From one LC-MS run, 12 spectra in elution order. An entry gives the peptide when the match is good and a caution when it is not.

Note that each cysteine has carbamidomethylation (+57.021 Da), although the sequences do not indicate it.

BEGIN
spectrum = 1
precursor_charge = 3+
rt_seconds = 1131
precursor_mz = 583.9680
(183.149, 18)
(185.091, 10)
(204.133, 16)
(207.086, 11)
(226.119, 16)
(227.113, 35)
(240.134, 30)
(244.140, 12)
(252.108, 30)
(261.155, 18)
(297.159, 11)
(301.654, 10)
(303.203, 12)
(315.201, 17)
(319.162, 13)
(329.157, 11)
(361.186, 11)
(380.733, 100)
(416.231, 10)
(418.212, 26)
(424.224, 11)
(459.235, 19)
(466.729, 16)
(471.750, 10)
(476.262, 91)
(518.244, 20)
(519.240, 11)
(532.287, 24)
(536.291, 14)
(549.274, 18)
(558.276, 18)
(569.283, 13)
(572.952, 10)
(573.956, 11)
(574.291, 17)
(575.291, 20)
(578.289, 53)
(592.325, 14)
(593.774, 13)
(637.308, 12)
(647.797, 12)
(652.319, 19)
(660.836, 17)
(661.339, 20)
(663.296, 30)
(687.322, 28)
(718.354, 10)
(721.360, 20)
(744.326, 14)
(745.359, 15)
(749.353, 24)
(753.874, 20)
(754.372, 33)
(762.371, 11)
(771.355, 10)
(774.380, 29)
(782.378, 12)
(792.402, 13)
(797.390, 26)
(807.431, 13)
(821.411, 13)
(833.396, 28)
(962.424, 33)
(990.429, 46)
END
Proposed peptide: SRWQESSEKRPGFR
Confidence: 90%
Runners-up: nothing close
Modified residues: none
Calculated monoisotopic mass: 1748.8707 Da
Error: +6.6 ppm
Matched intensity: 41%
Bonds covered: 6 of 13
Taxon: Homo sapiens
What each peak is: 227.11 b2-17 | 244.14 b2 | 380.73 y6^2+ | 459.24 y4-17 | 476.26 y4 | 532.29 y9^2+ | 558.28 b4 | 578.29 prec-17^3+ | 652.32 y11-17^2+ | 660.84 y11^2+ | 661.34 y11^2+ iso1 | 687.32 b5 | 745.36 y12-17^2+ | 753.87 y12^2+ | 754.37 y12^2+ iso1 | 990.43 b8

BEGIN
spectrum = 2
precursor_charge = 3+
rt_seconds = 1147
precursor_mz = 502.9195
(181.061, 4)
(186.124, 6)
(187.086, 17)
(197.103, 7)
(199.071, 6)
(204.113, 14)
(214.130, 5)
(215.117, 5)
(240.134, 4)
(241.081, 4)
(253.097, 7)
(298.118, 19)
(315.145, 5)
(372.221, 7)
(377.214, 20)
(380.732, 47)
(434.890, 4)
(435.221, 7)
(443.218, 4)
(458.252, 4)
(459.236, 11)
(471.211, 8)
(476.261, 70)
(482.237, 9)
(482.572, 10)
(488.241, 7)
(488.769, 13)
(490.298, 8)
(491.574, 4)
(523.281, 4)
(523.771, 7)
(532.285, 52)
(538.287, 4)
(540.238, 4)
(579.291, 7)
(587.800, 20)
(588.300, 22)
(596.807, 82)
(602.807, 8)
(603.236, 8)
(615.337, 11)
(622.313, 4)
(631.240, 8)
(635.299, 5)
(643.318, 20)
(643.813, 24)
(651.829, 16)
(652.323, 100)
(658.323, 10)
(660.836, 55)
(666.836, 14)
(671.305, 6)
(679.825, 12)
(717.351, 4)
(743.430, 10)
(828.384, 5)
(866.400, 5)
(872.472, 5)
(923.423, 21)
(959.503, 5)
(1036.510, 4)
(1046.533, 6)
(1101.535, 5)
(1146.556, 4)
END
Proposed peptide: WQESSEKRPGFR
Confidence: 99%
Runners-up: nothing close
Modified residues: none
Calculated monoisotopic mass: 1505.7375 Da
Error: -0.6 ppm
Matched intensity: 62%
Bonds covered: 6 of 11
Taxon: Homo sapiens
What each peak is: 298.12 b2-17 | 315.15 b2 | 372.22 y6-17^2+ | 380.73 y6^2+ | 458.25 y4-18 | 459.24 y4-17 | 476.26 y4 | 488.77 y8^2+ | 523.28 y9-18^2+ | 523.77 y9-17^2+ | 532.29 y9^2+ | 587.80 y10-18^2+ | 588.30 y10-18^2+ iso1 | 596.81 y10^2+ | 615.34 y5-17 | 651.83 y11-18^2+ | 652.32 y11-17^2+ | 660.84 y11^2+ | 743.43 y6-17 | 872.47 y7-17 | 959.50 y8-17 | 1046.53 y9-17

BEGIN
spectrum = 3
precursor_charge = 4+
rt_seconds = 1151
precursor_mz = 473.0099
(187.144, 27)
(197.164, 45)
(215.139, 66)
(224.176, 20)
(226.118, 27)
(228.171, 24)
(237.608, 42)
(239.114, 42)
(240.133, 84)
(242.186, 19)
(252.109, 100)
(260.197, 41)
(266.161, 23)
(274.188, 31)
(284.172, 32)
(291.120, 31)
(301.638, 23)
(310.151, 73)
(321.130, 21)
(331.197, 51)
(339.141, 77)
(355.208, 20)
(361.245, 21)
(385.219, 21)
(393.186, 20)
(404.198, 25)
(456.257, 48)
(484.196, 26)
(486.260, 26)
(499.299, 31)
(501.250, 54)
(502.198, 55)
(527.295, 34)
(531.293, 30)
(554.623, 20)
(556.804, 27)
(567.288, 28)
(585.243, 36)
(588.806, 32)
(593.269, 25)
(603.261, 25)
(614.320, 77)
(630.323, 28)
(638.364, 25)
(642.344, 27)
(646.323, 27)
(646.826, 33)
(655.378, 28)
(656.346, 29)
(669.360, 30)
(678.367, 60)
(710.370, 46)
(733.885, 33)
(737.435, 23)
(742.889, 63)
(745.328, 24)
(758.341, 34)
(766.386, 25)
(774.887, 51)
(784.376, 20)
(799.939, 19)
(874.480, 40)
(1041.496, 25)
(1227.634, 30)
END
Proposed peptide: VKIEKDDSVRPNM[Oxidation]TLK
Confidence: 90%
Runners-up: nothing close
Modified residues: oxidation on M13
Calculated monoisotopic mass: 1888.0088 Da
Error: +0.9 ppm
Matched intensity: 27%
Bonds covered: 8 of 15
Taxon: Homo sapiens
What each peak is: 228.17 b2 | 242.19 y2-18 | 260.20 y2 | 361.25 y3 | 531.29 y9^2+ | 554.62 y14^3+ | 556.80 y10-64^2+ | 588.81 y10^2+ | 614.32 y11-64^2+ | 646.32 y11^2+ | 646.83 y11^2+ iso1 | 655.38 y6-64 | 678.37 y12-64^2+ | 710.37 y12^2+ | 742.89 y13-64^2+ | 774.89 y13^2+ | 1227.63 y11-64

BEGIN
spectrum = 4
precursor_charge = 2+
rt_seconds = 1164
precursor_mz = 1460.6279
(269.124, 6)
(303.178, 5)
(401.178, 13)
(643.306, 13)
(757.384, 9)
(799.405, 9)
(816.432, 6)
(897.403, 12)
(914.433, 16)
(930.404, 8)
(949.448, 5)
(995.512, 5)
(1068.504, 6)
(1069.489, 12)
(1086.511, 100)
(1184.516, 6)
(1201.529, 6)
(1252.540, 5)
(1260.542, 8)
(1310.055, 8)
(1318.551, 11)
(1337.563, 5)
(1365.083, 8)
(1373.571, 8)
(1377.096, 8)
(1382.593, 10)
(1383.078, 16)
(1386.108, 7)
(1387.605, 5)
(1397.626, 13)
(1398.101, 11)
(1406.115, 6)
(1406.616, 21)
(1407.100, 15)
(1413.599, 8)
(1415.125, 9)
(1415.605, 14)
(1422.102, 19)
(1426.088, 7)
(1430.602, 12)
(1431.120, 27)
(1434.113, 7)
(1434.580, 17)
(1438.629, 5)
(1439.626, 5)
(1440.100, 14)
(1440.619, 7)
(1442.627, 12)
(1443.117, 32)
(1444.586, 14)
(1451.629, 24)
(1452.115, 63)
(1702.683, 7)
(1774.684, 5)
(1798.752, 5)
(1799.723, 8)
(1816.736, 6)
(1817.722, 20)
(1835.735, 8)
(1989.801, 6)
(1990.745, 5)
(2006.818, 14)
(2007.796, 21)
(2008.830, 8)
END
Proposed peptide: ERDLERDSGCCVQNDHSGCIQTQR
Confidence: 90%
Runners-up: nothing close
Modified residues: only the fixed ones
Calculated monoisotopic mass: 2919.2406 Da
Error: +0.2 ppm
Matched intensity: 46%
Bonds covered: 9 of 23
Taxon: Homo sapiens
What each peak is: 269.12 b2-17 | 303.18 y2 | 401.18 b3 | 643.31 b5 | 799.41 b6 | 897.40 b7-17 | 914.43 b7 | 949.45 y8 | 1068.50 y9-18 | 1069.49 y9-17 | 1086.51 y9 | 1184.52 y10-17 | 1201.53 y10 | 1260.54 y21^2+ | 1373.57 b23^2+ | 1387.61 y23-17^2+ | 1451.63 prec-18^2+ | 1452.12 prec-17^2+ | 1702.68 b14-17 | 1816.74 b15-18 | 1817.72 b15-17 | 1989.80 y17-17 | 2006.82 y17

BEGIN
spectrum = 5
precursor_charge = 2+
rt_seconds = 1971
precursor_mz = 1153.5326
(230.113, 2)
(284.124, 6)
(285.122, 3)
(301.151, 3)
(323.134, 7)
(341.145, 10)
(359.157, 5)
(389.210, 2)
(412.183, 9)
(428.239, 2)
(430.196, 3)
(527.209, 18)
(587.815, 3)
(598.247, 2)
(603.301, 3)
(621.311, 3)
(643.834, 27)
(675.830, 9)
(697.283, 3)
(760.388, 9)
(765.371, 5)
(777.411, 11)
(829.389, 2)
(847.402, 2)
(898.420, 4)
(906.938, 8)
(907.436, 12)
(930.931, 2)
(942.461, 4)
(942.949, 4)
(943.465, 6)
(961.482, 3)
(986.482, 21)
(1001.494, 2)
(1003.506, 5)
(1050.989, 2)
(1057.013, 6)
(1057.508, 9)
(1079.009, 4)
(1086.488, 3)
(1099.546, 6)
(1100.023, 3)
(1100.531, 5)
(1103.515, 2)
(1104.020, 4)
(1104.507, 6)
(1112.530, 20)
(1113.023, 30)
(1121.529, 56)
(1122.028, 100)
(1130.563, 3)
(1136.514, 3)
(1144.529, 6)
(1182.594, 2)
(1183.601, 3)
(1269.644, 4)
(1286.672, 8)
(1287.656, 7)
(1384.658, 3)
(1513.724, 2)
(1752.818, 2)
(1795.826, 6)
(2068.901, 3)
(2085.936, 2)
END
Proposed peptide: ETQAPGEQDSM[Oxidation]LPEGFQNRR
Confidence: 90%
Runners-up: nothing close
Modified residues: oxidation on M11
Calculated monoisotopic mass: 2305.0393 Da
Error: +4.9 ppm
Matched intensity: 53%
Bonds covered: 5 of 19
Taxon: Homo sapiens
What each peak is: 341.15 b3-18 | 359.16 b3 | 412.18 b4-18 | 428.24 y3-17 | 430.20 b4 | 643.83 y11-64^2+ | 675.83 y11^2+ | 760.39 y6-17 | 777.41 y6 | 986.48 y8-17 | 1003.51 y8 | 1099.55 y9-17 | 1121.53 prec-64^2+ | 1122.03 prec-64^2+ iso1 | 1144.53 prec-18^2+

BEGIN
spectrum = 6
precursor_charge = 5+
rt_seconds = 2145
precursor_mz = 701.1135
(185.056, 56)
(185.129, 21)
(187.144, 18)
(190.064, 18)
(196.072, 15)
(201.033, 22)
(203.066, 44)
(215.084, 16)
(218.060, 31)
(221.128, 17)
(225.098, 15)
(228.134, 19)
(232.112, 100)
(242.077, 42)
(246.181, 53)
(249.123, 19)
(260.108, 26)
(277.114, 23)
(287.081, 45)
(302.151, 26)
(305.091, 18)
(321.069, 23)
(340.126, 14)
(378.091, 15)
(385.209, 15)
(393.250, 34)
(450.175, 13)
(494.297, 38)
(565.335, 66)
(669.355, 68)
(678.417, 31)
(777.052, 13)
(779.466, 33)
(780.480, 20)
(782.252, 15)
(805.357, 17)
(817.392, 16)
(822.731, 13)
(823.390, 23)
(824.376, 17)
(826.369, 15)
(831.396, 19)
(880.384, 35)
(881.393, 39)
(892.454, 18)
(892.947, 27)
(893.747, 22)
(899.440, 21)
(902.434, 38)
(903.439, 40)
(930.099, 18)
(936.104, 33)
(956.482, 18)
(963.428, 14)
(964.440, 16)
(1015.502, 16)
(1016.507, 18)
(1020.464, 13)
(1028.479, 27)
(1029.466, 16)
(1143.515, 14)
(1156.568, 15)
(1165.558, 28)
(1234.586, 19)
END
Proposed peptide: DSGCCVQNDHSGCIQTQRKDCSETLATFVK
Confidence: 90%
Runners-up: nothing close
Modified residues: only the fixed ones
Calculated monoisotopic mass: 3500.5177 Da
Error: +3.8 ppm
Matched intensity: 33%
Bonds covered: 11 of 29
Taxon: Homo sapiens
What each peak is: 185.06 b2-18 | 203.07 b2 | 242.08 b3-18 | 246.18 y2 | 287.08 int SGC-18 | 305.09 int SGC | 340.13 int DHS | 378.09 int GCC | 393.25 y3 | 494.30 y4 | 565.34 y5 | 678.42 y6 | 777.05 y20^3+ | 779.47 y7 | 822.73 y21^3+ | 892.45 y15^2+ | 956.48 y16^2+

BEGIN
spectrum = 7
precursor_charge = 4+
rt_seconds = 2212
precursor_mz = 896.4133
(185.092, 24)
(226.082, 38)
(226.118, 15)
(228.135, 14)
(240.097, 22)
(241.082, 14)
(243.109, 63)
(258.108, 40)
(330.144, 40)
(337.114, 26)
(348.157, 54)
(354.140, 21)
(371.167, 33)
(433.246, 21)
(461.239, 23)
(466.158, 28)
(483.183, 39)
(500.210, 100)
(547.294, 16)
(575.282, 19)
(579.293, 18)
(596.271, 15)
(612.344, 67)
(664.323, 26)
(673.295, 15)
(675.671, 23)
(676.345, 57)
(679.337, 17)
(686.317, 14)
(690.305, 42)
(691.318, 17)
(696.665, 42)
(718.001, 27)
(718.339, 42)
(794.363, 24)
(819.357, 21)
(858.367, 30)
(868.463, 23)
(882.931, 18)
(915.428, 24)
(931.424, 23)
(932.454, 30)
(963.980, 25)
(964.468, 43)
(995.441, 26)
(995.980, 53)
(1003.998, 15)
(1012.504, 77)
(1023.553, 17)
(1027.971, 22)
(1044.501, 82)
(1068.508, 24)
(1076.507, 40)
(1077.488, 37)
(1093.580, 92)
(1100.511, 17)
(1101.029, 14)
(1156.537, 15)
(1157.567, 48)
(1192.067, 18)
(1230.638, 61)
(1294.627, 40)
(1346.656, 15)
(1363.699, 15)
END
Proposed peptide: NQQEIPSYLNDEPPEGSM[Oxidation]KDHPQQQPGM[Oxidation]LSR
Confidence: 90%
Runners-up: nothing close
Modified residues: oxidation on M18 and oxidation on M28
Calculated monoisotopic mass: 3581.6151 Da
Error: +2.5 ppm
Matched intensity: 56%
Bonds covered: 10 of 30
Taxon: Homo sapiens
What each peak is: 226.08 b2-17 | 243.11 b2 | 330.14 int PSY-18 | 348.16 int PSY | 354.14 b3-17 | 371.17 b3 | 461.24 int IPSY | 483.18 b4-17 | 500.21 b4 | 575.28 int PSYLN | 579.29 y5 | 596.27 b5-17 | 612.34 y6-64 | 676.35 y6 | 690.31 int PSYLND | 718.00 y19^3+ | 718.34 y19^3+ iso1 | 868.46 y8-64 | 915.43 y8-17 | 932.45 y8 | 1027.97 y18^2+ | 1044.50 y19-64^2+ | 1076.51 y19^2+ | 1093.58 y10-64 | 1157.57 y10 | 1230.64 y11-64 | 1294.63 y11

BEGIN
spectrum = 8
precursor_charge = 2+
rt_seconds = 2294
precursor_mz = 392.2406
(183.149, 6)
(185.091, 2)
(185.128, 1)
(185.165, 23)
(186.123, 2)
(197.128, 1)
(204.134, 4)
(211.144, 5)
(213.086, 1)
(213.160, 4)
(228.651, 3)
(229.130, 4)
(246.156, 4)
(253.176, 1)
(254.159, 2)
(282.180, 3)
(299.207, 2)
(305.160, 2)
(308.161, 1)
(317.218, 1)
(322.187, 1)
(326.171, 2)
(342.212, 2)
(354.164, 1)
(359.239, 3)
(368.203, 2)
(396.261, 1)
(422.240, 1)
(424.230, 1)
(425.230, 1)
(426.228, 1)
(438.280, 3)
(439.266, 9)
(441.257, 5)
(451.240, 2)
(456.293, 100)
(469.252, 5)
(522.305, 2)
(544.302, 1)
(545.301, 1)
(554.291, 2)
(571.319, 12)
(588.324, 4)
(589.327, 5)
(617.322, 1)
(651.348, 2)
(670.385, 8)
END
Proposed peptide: IVDPLAR
Confidence: 99%
Runners-up: nothing close
Modified residues: none
Calculated monoisotopic mass: 782.4650 Da
Error: +2.1 ppm
Matched intensity: 78%
Bonds covered: 5 of 6
Taxon: Homo sapiens
What each peak is: 183.15 int PL-28 | 185.09 int DP-28 | 185.13 int LA | 185.17 a2 | 211.14 int PL | 213.09 int DP | 213.16 b2 | 228.65 y4^2+ | 229.13 y2-17 | 246.16 y2 | 282.18 int PLA | 326.17 int DPL | 342.21 y3-17 | 359.24 y3 | 438.28 y4-18 | 439.27 y4-17 | 456.29 y4 | 554.29 y5-17 | 571.32 y5 | 670.39 y6

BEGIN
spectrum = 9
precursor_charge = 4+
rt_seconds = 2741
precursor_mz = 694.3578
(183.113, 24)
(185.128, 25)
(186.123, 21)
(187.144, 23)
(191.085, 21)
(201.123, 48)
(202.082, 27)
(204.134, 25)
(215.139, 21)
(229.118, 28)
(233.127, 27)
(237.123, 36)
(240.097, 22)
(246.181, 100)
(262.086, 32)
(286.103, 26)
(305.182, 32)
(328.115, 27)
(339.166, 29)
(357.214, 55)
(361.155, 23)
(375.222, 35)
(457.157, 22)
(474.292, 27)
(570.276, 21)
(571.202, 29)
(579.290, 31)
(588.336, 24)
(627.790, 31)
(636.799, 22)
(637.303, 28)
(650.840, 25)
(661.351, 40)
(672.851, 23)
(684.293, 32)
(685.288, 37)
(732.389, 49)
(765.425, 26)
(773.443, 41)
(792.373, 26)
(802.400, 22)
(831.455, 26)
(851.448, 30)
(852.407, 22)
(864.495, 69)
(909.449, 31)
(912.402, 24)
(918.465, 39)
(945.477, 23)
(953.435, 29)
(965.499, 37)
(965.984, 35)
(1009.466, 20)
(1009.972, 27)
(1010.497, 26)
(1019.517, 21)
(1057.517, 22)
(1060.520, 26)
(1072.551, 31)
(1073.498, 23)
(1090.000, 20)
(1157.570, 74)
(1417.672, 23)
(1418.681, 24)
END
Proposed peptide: VALSNM[Oxidation]NVIDRKPYPDDENLVEVK
Confidence: 90%
Runners-up: nothing close
Modified residues: oxidation on M6
Calculated monoisotopic mass: 2773.3956 Da
Error: +2.3 ppm
Matched intensity: 31%
Bonds covered: 9 of 23
What each peak is: 246.18 y2 | 328.12 int PDD | 357.21 y3-18 | 361.16 int M[Oxidation]NV | 375.22 y3 | 457.16 int PDDE | 474.29 y4 | 570.28 y10-18^2+ | 571.20 int PDDEN | 579.29 y10^2+ | 851.45 y14^2+ | 945.48 y8 | 965.50 y16^2+ | 1060.52 y9 | 1157.57 y10 | 1417.67 y12 | 1418.68 y12 iso1

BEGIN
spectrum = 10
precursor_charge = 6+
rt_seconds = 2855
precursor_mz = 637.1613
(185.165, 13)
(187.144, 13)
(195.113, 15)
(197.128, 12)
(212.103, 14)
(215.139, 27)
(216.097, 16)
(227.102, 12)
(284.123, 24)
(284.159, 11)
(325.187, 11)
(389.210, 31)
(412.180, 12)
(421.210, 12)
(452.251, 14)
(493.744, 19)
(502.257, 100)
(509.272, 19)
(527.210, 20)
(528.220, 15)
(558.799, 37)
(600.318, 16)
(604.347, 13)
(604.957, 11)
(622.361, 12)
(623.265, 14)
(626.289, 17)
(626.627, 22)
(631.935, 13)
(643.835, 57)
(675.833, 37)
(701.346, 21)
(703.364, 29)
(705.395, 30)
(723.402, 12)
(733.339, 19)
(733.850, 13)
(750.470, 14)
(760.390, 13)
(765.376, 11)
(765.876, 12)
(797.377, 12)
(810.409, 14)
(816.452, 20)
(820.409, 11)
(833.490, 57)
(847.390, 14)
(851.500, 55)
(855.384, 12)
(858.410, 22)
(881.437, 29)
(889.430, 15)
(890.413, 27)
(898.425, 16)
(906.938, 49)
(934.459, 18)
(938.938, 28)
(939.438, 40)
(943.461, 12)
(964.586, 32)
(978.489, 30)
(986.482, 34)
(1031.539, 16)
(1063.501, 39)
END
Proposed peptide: KPPNLSITIPPPEKETQAPGEQDSM[Oxidation]LPEGFQNRR
Confidence: 90%
Runners-up: nothing close
Modified residues: oxidation on M25
Calculated monoisotopic mass: 3816.9105 Da
Error: +3.6 ppm
Matched intensity: 61%
Bonds covered: 9 of 33
Taxon: Homo sapiens
What each peak is: 284.12 int PGE | 325.19 int PNL | 389.21 y6^2+ | 412.18 int PGEQ | 421.21 int PPPE | 452.25 int PPEK | 493.74 y8-17^2+ | 502.26 y8^2+ | 509.27 int PPNLS | 527.21 int PGEQD | 558.80 y9^2+ | 622.36 int PPNLSI | 626.29 y16^3+ | 626.63 y16^3+ iso1 | 643.84 y11-64^2+ | 675.83 y11^2+ | 703.36 y5-17 | 760.39 y6-17 | 765.38 y13-64^2+ | 765.88 y13-64^2+ iso1 | 797.38 y13^2+ | 833.49 b8-18 | 851.50 b8 | 858.41 y15-64^2+ | 889.43 y7-17 | 890.41 y15^2+ | 906.94 y16-64^2+ | 938.94 y16^2+ | 939.44 y16^2+ iso1 | 964.59 b9 | 986.48 y8-17

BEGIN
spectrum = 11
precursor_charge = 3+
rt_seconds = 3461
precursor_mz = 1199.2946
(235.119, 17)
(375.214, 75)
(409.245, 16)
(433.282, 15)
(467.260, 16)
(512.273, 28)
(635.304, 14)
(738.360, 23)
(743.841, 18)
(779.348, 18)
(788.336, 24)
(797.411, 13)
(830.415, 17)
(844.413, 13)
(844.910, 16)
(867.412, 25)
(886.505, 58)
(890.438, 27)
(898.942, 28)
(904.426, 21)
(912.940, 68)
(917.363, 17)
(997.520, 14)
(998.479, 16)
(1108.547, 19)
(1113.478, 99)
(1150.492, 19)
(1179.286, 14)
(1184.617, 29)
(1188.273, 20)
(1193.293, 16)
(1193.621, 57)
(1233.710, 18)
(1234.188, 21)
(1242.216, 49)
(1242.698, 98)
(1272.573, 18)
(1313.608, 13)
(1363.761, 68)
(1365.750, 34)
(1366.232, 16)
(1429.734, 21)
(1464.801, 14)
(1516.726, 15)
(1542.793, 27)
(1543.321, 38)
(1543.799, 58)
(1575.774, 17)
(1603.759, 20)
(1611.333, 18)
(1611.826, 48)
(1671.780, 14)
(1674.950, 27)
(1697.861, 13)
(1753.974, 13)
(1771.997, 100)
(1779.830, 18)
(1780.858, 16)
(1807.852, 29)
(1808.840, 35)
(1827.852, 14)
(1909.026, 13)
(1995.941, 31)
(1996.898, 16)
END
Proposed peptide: AFRHPEEM[Oxidation]DRPHAPHPPLTPGVLSLTSFTSVR
Confidence: 80%
Runners-up: nothing close
What each peak is: 375.21 b3 | 409.25 int PPLT | 512.27 b4 | 738.36 b6 | 797.41 y7 | 867.41 b7 | 886.51 y17^2+ | 997.52 y9 | 1108.55 b19-17^2+ | 1193.29 prec-18^3+ | 1193.62 prec-17^3+ | 1234.19 y23^2+ | 1363.76 y13 | 1429.73 y26^2+ | 1464.80 y14 | 1542.79 y28^2+ | 1611.33 y29^2+ | 1611.83 y29^2+ iso1 | 1674.95 y16 | 1753.97 y17-18 | 1772.00 y17 | 1909.03 y18

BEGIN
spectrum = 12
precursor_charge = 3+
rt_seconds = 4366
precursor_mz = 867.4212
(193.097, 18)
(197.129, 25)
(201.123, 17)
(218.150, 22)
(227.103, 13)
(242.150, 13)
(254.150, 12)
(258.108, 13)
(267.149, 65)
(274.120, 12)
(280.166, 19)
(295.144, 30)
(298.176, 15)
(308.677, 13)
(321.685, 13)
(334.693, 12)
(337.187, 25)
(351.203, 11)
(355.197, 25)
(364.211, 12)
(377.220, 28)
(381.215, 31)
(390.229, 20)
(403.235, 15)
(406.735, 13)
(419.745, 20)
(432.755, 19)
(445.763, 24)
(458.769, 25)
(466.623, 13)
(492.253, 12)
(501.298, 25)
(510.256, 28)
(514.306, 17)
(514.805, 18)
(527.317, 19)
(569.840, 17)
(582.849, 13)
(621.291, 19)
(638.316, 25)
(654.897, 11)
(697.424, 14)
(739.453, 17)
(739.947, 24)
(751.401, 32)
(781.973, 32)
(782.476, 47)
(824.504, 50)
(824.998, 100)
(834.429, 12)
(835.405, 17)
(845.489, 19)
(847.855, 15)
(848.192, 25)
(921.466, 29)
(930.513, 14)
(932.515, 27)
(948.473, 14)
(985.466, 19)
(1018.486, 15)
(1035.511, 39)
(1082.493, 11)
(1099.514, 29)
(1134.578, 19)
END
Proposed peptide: FFEGPVTGIFSGYVNSM[Oxidation]LQEYAK
Confidence: 90%
Runners-up: nothing close
Modified residues: oxidation on M17
Calculated monoisotopic mass: 2599.2305 Da
Error: +4.3 ppm
Matched intensity: 37%
Bonds covered: 10 of 22
Taxon: Homo sapiens
What each peak is: 201.12 y2-17 | 218.15 y2 | 254.15 int GPV | 267.15 a2 | 280.17 int PVT-18 | 295.14 b2 | 298.18 int PVT | 355.20 int GPVT | 381.22 y3 | 492.25 y4-18 | 510.26 y4 | 621.29 y5-17 | 638.32 y5 | 751.40 y6 | 835.41 b8 | 921.47 y8-64 | 948.47 b9 | 985.47 y8 | 1035.51 y9-64 | 1082.49 y9-17 | 1099.51 y9 | 1134.58 y10-64

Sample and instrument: Material from Homo sapiens was analysed. Sample conditions: material: cells (anti-HA immunoprecipitate); genotype: HA-iRhom2 wild type; treatment: KRAS G12V expression; medium: DMEM high glucose with 10% FBS; extract: anti-HA pull-down, on-bead tryptic digest. Cleavage enzyme: trypsin. The spectra come from Q Exactive, and fragmentation was by HCD.